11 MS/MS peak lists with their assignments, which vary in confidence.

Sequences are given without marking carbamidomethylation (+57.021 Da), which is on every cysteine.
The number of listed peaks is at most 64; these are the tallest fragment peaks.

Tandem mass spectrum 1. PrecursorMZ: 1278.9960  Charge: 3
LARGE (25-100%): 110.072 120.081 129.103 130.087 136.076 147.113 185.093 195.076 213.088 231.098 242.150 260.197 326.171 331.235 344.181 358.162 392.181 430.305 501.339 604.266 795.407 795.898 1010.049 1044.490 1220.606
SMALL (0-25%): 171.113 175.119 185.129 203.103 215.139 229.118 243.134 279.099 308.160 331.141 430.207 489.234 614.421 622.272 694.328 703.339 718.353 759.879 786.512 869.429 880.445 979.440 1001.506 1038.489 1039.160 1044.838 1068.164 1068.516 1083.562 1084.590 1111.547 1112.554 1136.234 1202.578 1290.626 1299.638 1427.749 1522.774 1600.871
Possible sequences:
1. ETLYDLEDKINFSVFPGHQGGPHNHTITALAVALK isolated at M+2: strong
Calculated monoisotopic mass: 3831.9584 Da
Matched intensity: 68%
Bonds covered: 13 of 34
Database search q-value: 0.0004
From protein: Serine hydroxymethyltransferase, cytosolic (for, P34898)
Fragment annotation: y1 at 147.11, y2 at 260.20, y3 at 331.24, y4 at 430.31, y5 at 501.34, y6 at 614.42, y8 at 786.51, y20++ at 1010.05, b2 at 231.10, b3 at 344.18, b5 at 622.27, b8 at 979.44, b10 at 1220.61, y1-H2O at 129.10, y1-NH3 at 130.09, b2-H2O at 213.09, b3-H2O at 326.17, b4-H2O at 489.23, b5-H2O at 604.27, b10-H2O at 1202.58, a2 at 203.10, AV internal at 171.11, AL internal at 185.13, TL internal at 215.14, DL internal at 229.12, AVA internal at 242.15, LE internal at 243.13, YD internal at 279.10, DLE internal at 358.16, LYD internal at 392.18, immonium H at 110.07, immonium F at 120.08, immonium Y at 136.08

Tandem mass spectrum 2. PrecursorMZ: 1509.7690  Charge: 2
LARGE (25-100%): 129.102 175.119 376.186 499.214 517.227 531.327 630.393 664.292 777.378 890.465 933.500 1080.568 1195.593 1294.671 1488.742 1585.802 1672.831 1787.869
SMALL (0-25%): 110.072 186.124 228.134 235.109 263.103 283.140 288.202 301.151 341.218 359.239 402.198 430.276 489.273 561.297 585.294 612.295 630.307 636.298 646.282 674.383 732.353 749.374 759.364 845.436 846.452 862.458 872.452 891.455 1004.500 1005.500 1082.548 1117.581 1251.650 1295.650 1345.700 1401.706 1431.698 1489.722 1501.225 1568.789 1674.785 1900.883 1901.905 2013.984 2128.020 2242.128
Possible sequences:
1. TDGKDFLINLIDSPGHVDFSSEVTAALR isolated at M+1: very strong
Calculated monoisotopic mass: 3016.5142 Da
Matched intensity: 75%
Bonds covered: 21 of 27
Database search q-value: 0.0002
From protein: Elongation factor 2 (cot-3, Q96X45)
Fragment annotation: y1 at 175.12, y2 at 288.20, y3 at 359.24, y4 at 430.28, y5 at 531.33, y6 at 630.39, y9 at 933.50, y10 at 1080.57, y11 at 1195.59, y12 at 1294.67, y14 at 1488.74, y15 at 1585.80, y16 at 1672.83, y17 at 1787.87, b4 at 402.20, b5 at 517.23, b6 at 664.29, b7 at 777.38, b8 at 890.47, b9 at 1004.50, b10 at 1117.58, b12 at 1345.70, b5-H2O at 499.21, b6-H2O at 646.28, b7-H2O at 759.36, b8-H2O at 872.45, b15-H2O at 1568.79, a6 at 636.30, GK internal at 186.12, IN internal at 228.13, FS internal at 235.11, DF internal at 263.10, DGK internal at 301.15, LIN internal at 341.22, DFL internal at 376.19, DFLI internal at 489.27, immonium H at 110.07, b9 13C at 1005.50

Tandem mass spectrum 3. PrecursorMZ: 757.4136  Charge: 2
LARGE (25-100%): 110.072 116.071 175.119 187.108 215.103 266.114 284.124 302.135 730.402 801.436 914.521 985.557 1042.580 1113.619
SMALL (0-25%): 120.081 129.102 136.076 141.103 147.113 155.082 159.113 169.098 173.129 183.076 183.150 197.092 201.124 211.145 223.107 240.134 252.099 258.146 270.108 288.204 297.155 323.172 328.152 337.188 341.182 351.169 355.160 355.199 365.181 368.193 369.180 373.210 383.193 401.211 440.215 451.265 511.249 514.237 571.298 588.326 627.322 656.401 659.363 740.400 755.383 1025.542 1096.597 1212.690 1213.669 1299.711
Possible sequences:
1. E(+14.02)ASVAGAIAAAHYIR: strong
Calculated monoisotopic mass: 1512.8049 Da
Precursor error: +5.1 ppm
Matched intensity: 70%
Bonds covered: 13 of 14
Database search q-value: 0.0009
From protein: Fructose-bisphosphate aldolase (fba, P53444)
Fragment annotation: y1 at 175.12, y2 at 288.20, y3 at 451.27, y4 at 588.33, y5 at 659.36, y6 at 730.40, y7 at 801.44, y8 at 914.52, y9 at 985.56, y10 at 1042.58, y11 at 1113.62, y12 at 1212.69, y13 at 1299.71, b2 at 215.10, b3 at 302.14, y4-NH3 at 571.30, y11-NH3 at 1096.60, b2-H2O at 197.09, b3-H2O at 284.12, b4-H2O at 383.19, b6-H2O at 511.25, a1 at 116.07, a2 at 187.11, ASV-H2O internal at 240.13, ASV internal at 258.15, immonium H at 110.07, immonium Y at 136.08

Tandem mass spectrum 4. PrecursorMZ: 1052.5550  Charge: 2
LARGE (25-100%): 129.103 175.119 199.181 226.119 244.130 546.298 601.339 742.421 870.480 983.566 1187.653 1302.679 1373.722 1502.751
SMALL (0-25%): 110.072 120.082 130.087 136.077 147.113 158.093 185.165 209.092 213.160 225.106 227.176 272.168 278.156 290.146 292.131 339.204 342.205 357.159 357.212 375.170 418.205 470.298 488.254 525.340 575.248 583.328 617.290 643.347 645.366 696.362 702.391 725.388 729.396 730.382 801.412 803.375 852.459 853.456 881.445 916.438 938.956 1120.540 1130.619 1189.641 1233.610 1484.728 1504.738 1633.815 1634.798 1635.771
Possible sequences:
1. ILDKMEADGFIQPVKQDR isolated at M+1: very strong
Calculated monoisotopic mass: 2102.0830 Da
Matched intensity: 76%
Bonds covered: 16 of 17
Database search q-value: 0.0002
From protein: ATP-binding cassette sub-family F member 2 (NCU08920, Q1K670)
Fragment annotation: y1 at 175.12, y2 at 290.15, y3 at 418.21, y4 at 546.30, y5 at 645.37, y6 at 742.42, y7 at 870.48, y8 at 983.57, y9 at 1130.62, y10 at 1187.65, y11 at 1302.68, y12 at 1373.72, y13 at 1502.75, y14 at 1633.82, y15++ at 881.45, y16++ at 938.96, b2 at 227.18, b3 at 342.21, b4 at 470.30, b5 at 601.34, b6 at 730.38, b7 at 801.41, b8 at 916.44, b10 at 1120.54, b11 at 1233.61, y1-NH3 at 158.09, y6-NH3 at 725.39, y7-H2O at 852.46, y7-NH3 at 853.46, y13-H2O at 1484.73, b5-H2O at 583.33, a2 at 199.18, QP internal at 226.12, DK internal at 244.13, IQP internal at 339.20, LDK internal at 357.21, DKM internal at 375.17, LDKM internal at 488.25, immonium F at 120.08

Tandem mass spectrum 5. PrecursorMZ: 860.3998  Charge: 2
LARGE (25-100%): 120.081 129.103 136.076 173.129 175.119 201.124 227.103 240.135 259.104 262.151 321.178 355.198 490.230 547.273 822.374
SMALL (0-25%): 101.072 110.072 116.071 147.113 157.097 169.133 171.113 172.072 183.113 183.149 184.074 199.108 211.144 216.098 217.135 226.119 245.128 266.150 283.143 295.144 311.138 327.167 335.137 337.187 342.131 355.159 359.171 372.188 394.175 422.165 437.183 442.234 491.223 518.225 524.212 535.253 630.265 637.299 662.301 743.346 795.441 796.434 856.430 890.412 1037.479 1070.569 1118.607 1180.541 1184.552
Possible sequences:
1. LSGNYFFLDDPEKSS isolated at M+1: very strong
Calculated monoisotopic mass: 1717.7835 Da
Matched intensity: 44%
Bonds covered: 8 of 14
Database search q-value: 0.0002
From protein: Translation initiation factor RLI1 (NCU03061, Q7SD02)
Fragment annotation: y3 at 321.18, y5 at 547.27, y6 at 662.30, y8 at 890.41, y9 at 1037.48, y10 at 1184.55, b2 at 201.12, b4 at 372.19, b5 at 535.25, b2-H2O at 183.11, b3-H2O at 240.14, b4-NH3 at 355.16, b5-NH3 at 518.23, a2 at 173.13, SGN internal at 259.10, GNY internal at 335.14, PEK-H2O internal at 337.19, DPE internal at 342.13, PEK internal at 355.20, SGNY internal at 422.17, PEKS internal at 442.23, immonium F at 120.08, immonium Y at 136.08

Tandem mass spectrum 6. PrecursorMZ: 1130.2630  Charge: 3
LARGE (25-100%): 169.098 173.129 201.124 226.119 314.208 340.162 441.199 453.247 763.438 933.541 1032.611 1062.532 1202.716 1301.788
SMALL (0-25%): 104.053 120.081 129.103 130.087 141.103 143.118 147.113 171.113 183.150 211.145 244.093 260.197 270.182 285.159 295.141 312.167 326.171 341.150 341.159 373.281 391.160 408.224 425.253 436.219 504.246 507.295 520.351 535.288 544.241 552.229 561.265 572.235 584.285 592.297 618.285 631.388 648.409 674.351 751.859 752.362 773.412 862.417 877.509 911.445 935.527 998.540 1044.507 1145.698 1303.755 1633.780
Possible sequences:
1. TVLMM(+15.99)GGKVEPIDDMPAGNIVGLVGIDQFLLK isolated at M+2: moderate
2. TVLM(+15.99)MGGKVEPIDDMPAGNIVGLVGIDQFLLK isolated at M+2: very weak
3. TVLMM(+15.99)GGKVEPIDDMPAGN(+0.98)IVGLVGIDQFLLK isolated at M+1: very weak
From protein: Elongation factor 2 (cot-3, Q96X45)
Fragment annotation for the leading candidate: y1 at 147.11, y2 at 260.20, y3 at 373.28, y4 at 520.35, y5 at 648.41, y6 at 763.44, y8 at 933.54, y9 at 1032.61, y10 at 1145.70, y11 at 1202.72, y12 at 1301.79, y17++ at 877.51, b2 at 201.12, b3 at 314.21, b10 at 1062.53, b14++ at 751.86, b15 at 1633.78, y1-H2O at 129.10, y1-NH3 at 130.09, y5-NH3 at 631.39, b10-CH4SO at 998.54, a2 at 173.13, PA-CO internal at 141.10, GL-CO internal at 143.12, PA internal at 169.10, GL internal at 171.11, PI-CO internal at 183.15, PI internal at 211.15, PAG internal at 226.12, DQ internal at 244.09, IVG internal at 270.18, VEP internal at 326.17, PAGN internal at 340.16, DQF internal at 391.16, PIDD internal at 441.20, PAGNI internal at 453.25, IDQF internal at 504.25, immonium M at 104.05, immonium F at 120.08, b14++ 13C at 752.36

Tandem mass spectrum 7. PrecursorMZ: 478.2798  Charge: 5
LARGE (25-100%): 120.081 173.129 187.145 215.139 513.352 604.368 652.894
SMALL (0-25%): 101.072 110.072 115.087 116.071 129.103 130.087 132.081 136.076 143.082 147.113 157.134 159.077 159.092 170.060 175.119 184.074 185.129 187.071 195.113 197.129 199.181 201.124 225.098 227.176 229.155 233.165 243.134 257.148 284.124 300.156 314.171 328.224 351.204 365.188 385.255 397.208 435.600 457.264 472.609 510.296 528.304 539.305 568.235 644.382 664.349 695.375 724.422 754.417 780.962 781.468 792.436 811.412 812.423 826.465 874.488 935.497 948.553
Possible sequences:
1. TLLEAIDAIE(+14.02)PPKRPTDKPLR: strong
Calculated monoisotopic mass: 2386.3584 Da
Precursor error: +1.8 ppm
Matched intensity: 40%
Bonds covered: 11 of 20
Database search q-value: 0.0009
From protein: Elongation factor 1-alpha (tef-1, Q01372)
Fragment annotation: y1 at 175.12, y3 at 385.26, y4 at 513.35, y10++ at 604.37, y11++ at 652.89, y11+++ at 435.60, y12++ at 724.42, y13++ at 780.96, y17+++ at 644.38, b2 at 215.14, b3 at 328.22, b4 at 457.26, b5 at 528.30, b2-H2O at 197.13, b5-H2O at 510.30, a2 at 187.15, AID internal at 300.16, LEA internal at 314.17, y13++ 13C at 781.47

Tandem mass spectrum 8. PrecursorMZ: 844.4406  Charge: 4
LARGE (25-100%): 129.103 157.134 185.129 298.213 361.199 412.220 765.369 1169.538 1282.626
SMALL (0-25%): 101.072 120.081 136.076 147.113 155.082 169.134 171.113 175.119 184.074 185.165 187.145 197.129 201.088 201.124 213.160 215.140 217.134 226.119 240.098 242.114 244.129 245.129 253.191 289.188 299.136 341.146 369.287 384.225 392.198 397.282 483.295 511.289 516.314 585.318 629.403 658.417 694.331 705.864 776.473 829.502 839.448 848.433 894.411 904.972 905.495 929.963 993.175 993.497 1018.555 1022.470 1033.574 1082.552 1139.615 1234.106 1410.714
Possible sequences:
1. ALIVPGSGLVKDQAEAEGLDKIFQEAGFEWR isolated at M+1: strong
Calculated monoisotopic mass: 3372.7354 Da
Matched intensity: 61%
Bonds covered: 14 of 30
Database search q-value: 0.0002
From protein: 3-isopropylmalate dehydratase (leu-2, Q7RZ87)
Fragment annotation: y1 at 175.12, y2 at 361.20, y5 at 694.33, y6 at 765.37, y7 at 894.41, y8 at 1022.47, y9 at 1169.54, y10 at 1282.63, y11 at 1410.71, y11++ at 705.86, y14++ at 848.43, y21++ at 1234.11, b2 at 185.13, b3 at 298.21, b4 at 397.28, a2 at 157.13, a4 at 369.29, PG internal at 155.08, VP-CO internal at 169.13, GL internal at 171.11, IV-CO internal at 185.17, VP internal at 197.13, AE internal at 201.09, IV internal at 213.16, PGS internal at 242.11, KD internal at 244.13, PGSG internal at 299.14, PGSGL internal at 412.22, PGSGLV internal at 511.29, immonium Q at 101.07, immonium F at 120.08

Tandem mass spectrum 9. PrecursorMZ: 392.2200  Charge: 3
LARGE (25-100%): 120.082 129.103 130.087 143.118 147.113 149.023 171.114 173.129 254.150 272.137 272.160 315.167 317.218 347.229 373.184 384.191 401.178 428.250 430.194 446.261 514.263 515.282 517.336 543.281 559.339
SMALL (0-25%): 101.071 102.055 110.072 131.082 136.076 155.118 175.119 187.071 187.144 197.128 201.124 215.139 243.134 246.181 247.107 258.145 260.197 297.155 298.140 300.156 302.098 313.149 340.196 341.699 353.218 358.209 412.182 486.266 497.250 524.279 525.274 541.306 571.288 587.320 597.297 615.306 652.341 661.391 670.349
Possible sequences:
1. RDELTLEGLK isolated at M+1: very strong
Calculated monoisotopic mass: 1172.6401 Da
Matched intensity: 39%
Bonds covered: 8 of 9
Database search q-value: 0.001
From protein: ATP-dependent RNA helicase fal-1 (fal-1, Q9P735)
Fragment annotation: y1 at 147.11, y2 at 260.20, y3 at 317.22, y4 at 446.26, b2 at 272.14, b3 at 401.18, b4 at 514.26, b5 at 615.31, y1-H2O at 129.10, y1-NH3 at 130.09, y4-H2O at 428.25, b5-H2O at 597.30, a3 at 373.18, a4 at 486.27, LEG internal at 300.16, immonium E at 102.06

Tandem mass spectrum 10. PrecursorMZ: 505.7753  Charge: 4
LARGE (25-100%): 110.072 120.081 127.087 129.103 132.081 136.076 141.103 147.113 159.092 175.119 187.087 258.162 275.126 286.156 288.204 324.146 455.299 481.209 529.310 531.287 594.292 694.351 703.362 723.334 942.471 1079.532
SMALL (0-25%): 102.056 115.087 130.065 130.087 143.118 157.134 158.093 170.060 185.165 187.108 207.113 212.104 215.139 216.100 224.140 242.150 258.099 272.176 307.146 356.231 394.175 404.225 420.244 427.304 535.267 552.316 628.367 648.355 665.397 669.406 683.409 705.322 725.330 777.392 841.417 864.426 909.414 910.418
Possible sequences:
1. KGAVVIDVGTNYVPDDTKK isolated at M+1: strong
Calculated monoisotopic mass: 2018.0684 Da
Matched intensity: 28%
Bonds covered: 6 of 18
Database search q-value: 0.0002
From protein: C-1-tetrahydrofolate synthase, cytoplasmic (NCU03877, V5IKQ3)
Fragment annotation: y1 at 147.11, y6 at 703.36, y9 at 1079.53, b4 at 356.23, b5 at 455.30, b7 at 683.41, y1-H2O at 129.10, y1-NH3 at 130.09, b3-H2O++ at 120.08, b7-H2O at 665.40, b17-NH3++ at 864.43, a5 at 427.30, immonium Y at 136.08

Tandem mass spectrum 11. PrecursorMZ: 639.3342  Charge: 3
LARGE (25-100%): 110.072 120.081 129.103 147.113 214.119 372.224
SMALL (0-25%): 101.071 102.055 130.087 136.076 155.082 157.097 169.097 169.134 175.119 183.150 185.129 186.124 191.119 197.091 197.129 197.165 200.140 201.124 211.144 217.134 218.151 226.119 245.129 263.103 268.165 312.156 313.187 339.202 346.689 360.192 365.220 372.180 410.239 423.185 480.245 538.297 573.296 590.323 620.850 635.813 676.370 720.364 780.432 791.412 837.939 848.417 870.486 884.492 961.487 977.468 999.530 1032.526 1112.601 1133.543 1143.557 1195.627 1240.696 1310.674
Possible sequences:
1. FPSLSIHGVEGAFSNPGAK isolated at M+1: very strong
Calculated monoisotopic mass: 1913.9636 Da
Matched intensity: 53%
Bonds covered: 11 of 18
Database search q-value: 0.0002
From protein: Glutamate carboxypeptidase (NCU07153, Q1K5Y1)
Fragment annotation: y1 at 147.11, y2 at 218.15, y4 at 372.22, y6 at 573.30, y7 at 720.36, y8 at 791.41, y9 at 848.42, y10 at 977.47, y12 at 1133.54, y13++ at 635.81, b2 at 245.13, b12 at 1195.63, y1-H2O at 129.10, y1-NH3 at 130.09, y2-H2O at 200.14, y2-NH3 at 201.12, a2 at 217.13, PG internal at 155.08, GV internal at 157.10, PGA internal at 226.12, immonium E at 102.06, immonium H at 110.07, immonium F at 120.08

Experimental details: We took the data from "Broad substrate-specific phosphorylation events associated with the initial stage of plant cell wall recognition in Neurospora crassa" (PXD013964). organism=Neurospora crassa. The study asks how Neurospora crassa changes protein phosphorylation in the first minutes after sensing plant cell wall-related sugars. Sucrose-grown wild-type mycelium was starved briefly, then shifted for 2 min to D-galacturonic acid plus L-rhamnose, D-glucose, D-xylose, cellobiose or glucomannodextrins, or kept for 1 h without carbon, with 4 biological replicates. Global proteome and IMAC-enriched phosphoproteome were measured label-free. The digesting enzyme was trypsin. The peptides were measured on Q Exactive.